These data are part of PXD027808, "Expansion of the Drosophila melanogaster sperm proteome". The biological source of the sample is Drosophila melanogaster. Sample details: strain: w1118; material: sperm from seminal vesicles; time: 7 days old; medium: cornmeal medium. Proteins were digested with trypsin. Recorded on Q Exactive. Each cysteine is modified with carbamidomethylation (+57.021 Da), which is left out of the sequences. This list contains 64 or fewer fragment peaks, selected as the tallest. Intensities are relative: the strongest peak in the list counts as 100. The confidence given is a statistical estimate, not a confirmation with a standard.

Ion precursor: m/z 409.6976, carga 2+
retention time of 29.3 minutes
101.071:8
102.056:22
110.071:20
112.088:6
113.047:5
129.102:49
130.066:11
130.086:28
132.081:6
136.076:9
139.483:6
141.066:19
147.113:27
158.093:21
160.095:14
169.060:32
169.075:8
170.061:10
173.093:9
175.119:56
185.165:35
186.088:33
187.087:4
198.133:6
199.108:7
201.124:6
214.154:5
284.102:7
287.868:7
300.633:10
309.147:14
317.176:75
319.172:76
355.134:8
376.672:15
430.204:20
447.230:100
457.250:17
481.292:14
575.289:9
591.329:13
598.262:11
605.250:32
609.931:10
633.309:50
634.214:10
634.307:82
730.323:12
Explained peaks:
y1 175.119
y3 319.172
y4 447.230
y5 633.309
b2 186.088
y4-NH3 430.204
y6-NH3 730.323
b2-NH3 169.060
a2 158.093
imm. Q 101.071
imm. R-NH3 112.088
Potential peptides:
1. ANWQSGR | 95%
Modified residues: none; Formula: C34H51N13O11; Monoisotopic mass: 817.3831 Da; Share of listed intensity explained: 39%; Bonds covered: 4 of 6; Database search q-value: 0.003; Protein match: Viking, isoform A (vkg, Q9VMV5); Protein positions: 1777-1783; Taxon: Drosophila melanogaster